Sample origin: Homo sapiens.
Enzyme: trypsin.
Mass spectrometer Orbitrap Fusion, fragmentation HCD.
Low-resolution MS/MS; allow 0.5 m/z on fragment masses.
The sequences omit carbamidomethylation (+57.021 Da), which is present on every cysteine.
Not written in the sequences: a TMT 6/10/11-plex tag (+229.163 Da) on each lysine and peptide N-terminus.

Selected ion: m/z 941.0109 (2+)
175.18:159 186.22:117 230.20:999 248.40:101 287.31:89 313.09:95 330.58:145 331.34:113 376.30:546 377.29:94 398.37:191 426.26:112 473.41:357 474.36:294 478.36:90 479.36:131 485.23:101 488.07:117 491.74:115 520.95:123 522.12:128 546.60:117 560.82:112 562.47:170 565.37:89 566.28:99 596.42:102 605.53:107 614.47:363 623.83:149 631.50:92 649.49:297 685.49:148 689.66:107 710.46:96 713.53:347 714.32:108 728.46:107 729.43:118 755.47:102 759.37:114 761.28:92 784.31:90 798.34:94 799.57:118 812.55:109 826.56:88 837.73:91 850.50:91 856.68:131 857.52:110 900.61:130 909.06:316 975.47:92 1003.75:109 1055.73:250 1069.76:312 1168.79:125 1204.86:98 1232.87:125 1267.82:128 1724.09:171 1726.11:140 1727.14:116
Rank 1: PASEVINEYSWK (confidence 99%)
Chemical formula: C81[13C]8H135N17[15N]2O25
Monoisotopic mass: 1880.0086 Da
Precursor error: -0.7 ppm
Intensity explained: 34%
Bonds covered: 8 of 11
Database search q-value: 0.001
Species: Homo sapiens
What each peak is: 376.30 is y1; 614.47 is b4; 713.53 is b5; 1069.76 is b8; 649.49 is y3; 1055.73 is y6; 398.37 is b2; 562.47 is y2; 685.49 is a5; 1267.82 is y8; 1168.79 is y7; 1232.87 is b9; 812.55 is y4; 596.42 is b4-H2O; 377.29 is y1 isotope; 631.50 is y3-H2O; 826.56 is b6